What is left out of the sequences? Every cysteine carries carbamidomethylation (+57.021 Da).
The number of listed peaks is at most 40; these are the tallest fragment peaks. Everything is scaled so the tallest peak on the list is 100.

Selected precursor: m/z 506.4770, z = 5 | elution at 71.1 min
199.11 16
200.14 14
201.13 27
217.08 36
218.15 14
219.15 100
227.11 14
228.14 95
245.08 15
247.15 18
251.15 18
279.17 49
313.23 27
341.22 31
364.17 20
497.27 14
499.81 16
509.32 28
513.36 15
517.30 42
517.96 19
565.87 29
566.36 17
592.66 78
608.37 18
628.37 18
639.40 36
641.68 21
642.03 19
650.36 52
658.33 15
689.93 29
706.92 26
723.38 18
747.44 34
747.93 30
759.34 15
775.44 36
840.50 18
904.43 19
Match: DELHYTYLDTFGRPVIVAYKK, 0.90
Modified residues: none
Molecular formula: C119H178N28O33
Monoisotopic mass: 2527.3111 Da
Bond coverage: 9 of 20
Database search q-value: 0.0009
Observed mass: 2527.349 Da
Peptide ends: one end was not made by the enzyme
Peak annotations: a2 = 217.08; b2 = 245.08; y4 = 509.32; y10++ = 565.87; y5 = 608.37; y11++ = 639.40; y12++ = 689.93; y13++ = 747.44; b6 = 759.34; b15++ = 904.43

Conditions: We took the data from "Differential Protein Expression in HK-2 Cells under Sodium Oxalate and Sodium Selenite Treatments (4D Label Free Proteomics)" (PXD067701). The biological material was derived from Homo sapiens. The sample: strain: HK-2; material: cells. enzyme=trypsin. Run on Q Exactive, fragmented with HCD.